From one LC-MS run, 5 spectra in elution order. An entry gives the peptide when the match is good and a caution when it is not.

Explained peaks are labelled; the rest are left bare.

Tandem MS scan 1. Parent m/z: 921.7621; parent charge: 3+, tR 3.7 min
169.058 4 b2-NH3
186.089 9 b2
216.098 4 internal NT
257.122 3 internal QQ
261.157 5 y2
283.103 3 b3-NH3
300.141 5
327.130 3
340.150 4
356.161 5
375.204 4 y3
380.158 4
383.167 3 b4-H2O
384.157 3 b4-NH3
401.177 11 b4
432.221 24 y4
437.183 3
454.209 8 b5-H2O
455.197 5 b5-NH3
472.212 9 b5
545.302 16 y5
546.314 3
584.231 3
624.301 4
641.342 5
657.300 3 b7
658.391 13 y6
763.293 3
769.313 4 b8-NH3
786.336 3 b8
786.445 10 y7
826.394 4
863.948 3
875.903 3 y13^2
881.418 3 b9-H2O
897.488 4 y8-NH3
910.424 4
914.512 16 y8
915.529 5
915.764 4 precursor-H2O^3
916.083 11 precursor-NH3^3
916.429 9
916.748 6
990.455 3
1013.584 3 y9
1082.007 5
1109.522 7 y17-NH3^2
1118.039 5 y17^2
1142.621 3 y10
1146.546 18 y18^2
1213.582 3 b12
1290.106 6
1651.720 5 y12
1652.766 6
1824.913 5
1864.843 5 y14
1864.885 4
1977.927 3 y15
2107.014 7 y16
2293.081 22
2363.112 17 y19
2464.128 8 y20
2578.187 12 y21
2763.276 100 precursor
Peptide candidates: {"GQNTAGQEINVTC[Glutathione]EVQQLLGNNK": "high"}

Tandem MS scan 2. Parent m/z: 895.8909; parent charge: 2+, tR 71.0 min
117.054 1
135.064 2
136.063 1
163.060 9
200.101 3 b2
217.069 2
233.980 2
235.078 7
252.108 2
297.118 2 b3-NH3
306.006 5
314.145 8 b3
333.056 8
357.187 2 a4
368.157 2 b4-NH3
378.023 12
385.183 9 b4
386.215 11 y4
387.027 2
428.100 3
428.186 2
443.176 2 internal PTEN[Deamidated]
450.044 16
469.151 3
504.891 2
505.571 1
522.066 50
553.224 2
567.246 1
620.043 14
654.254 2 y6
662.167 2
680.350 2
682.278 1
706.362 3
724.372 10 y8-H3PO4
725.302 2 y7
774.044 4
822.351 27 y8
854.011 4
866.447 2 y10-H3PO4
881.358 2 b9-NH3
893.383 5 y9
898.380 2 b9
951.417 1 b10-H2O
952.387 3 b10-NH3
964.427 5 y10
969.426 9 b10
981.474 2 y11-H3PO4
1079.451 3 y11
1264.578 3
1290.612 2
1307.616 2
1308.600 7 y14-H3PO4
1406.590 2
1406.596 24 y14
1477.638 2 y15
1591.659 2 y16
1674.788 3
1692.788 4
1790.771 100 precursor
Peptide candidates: {"AQNAPTEN[Deamidated]AAPAT[Phospho]SPGGR": "high"}

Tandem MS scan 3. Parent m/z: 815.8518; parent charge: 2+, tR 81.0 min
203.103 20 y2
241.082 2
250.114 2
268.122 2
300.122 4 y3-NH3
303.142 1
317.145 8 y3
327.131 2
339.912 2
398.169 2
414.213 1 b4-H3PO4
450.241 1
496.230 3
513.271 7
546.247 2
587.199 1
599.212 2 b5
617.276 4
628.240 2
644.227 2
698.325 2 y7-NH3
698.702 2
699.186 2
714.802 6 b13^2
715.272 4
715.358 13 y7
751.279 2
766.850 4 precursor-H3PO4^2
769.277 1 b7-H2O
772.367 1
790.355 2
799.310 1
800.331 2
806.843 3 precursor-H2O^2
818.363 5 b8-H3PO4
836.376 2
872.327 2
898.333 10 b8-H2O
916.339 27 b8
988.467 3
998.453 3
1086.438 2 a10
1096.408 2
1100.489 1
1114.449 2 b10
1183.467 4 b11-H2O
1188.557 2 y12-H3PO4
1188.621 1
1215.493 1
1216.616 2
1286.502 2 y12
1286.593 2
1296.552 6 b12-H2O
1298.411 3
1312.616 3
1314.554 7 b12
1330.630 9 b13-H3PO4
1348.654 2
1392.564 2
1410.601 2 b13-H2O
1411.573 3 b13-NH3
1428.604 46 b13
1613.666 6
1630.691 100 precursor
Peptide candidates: {"TRSS[Phospho]SSTEPTSLNPS": "very low", "TRS[Phospho]SSSTEPTSLNPS": "very low", "TRSSS[Phospho]STEPTSLNPS": "very low", "T[Phospho]RSSSSTEPTSLNPS": "very low"}
Too few site-determining ions to place the modification firmly.

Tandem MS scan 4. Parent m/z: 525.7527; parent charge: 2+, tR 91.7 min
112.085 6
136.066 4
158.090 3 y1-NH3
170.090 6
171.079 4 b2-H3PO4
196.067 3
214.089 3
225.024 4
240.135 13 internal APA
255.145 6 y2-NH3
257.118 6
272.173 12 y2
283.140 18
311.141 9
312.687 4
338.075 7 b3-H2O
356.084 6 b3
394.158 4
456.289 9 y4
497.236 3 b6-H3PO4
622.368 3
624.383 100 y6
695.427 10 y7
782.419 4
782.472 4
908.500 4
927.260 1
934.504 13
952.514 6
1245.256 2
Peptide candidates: {"S[Phospho]TSAPAALPR": "moderate", "ST[Phospho]SAPAALPR": "very low"}
Too few site-determining ions to place the modification firmly.

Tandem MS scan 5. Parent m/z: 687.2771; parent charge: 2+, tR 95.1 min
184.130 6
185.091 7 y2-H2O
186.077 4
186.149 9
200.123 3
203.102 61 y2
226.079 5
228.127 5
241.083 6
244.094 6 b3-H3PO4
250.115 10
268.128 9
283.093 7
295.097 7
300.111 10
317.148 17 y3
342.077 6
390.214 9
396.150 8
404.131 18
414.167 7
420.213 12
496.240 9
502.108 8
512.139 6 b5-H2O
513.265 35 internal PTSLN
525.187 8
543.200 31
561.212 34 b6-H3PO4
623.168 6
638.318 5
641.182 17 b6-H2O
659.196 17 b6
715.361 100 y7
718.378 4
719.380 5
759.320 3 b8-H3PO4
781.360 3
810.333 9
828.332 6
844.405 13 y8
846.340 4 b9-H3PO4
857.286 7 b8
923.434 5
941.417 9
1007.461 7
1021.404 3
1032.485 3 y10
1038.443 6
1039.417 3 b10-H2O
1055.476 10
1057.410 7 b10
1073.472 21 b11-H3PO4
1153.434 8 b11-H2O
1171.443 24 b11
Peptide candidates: {"S[Phospho]SSSTEPTSLNPS": "very low", "SSS[Phospho]STEPTSLNPS": "very low", "SS[Phospho]SSTEPTSLNPS": "very low"}
Too few site-determining ions to place the modification firmly.

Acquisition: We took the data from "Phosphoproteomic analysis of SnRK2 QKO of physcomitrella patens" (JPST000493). Sample conditions: organism: Physcomitrella patens. Protein cleavage by trypsin. Acquisition was done on TripleTOF 5600.